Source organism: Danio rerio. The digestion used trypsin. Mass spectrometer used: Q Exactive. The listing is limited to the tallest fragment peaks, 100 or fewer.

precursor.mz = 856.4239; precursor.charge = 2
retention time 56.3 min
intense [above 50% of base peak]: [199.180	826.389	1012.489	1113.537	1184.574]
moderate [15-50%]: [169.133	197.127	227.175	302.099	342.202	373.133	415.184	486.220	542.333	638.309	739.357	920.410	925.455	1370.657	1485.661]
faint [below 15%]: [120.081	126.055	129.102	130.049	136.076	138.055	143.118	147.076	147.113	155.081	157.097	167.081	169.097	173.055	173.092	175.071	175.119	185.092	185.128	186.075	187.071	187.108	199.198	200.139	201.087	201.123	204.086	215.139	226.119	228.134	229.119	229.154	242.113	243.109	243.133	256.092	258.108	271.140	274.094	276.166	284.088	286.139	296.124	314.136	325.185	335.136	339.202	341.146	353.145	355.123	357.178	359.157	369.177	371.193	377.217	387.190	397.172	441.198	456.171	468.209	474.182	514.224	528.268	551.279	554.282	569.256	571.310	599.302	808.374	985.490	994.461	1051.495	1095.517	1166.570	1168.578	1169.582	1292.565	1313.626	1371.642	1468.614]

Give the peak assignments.
175.119 is y1; 276.166 is y2; 377.217 is y3; 551.279 is y5; 638.309 is y6; 739.357 is y7; 826.389 is y8; 925.455 is y9; 1012.489 is y10; 1113.537 is y11; 1184.574 is y12; 1313.626 is y13; 1485.661 is y15; 227.175 is b2; 342.202 is b3; 528.268 is b5; 599.302 is b6; 808.374 is y8-H2O; 1095.517 is y11-H2O; 1166.570 is y12-H2O; 199.180 is a2; 571.310 is a6; 147.076 is int SS-CO; 155.081 is int AT-H2O; 169.097 is int SV-H2O; 173.055 is int DG; 173.092 is int AT; 175.071 is int SS; 187.071 is int GE; 187.108 is int SV; 201.087 is int EA; 201.123 is int LD-CO; 229.119 is int LD; 258.108 is int GEA; 284.088 is int DGE-H2O; 286.139 is int LDG; 302.099 is int DGE; 359.157 is int GEAT; 373.133 is int DGEA; 415.184 is int LDGE

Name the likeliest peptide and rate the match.
LLDGEATSVSTSSSTTR
Confidence: 0.99
Lower-ranked matches: n/a

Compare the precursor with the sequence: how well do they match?
+3.5 ppm, based on a calculated m/z of 856.4209.

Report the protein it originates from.
Type I cytokeratin, enveloping layer,-like (cyt1l, Q1LXJ7), residues 385 to 401.

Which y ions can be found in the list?
y1, y2, y3, y5, y6, y7, y8, y9, y10, y11, y12, y13 and y15.

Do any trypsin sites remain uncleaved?
Missed sites: 0.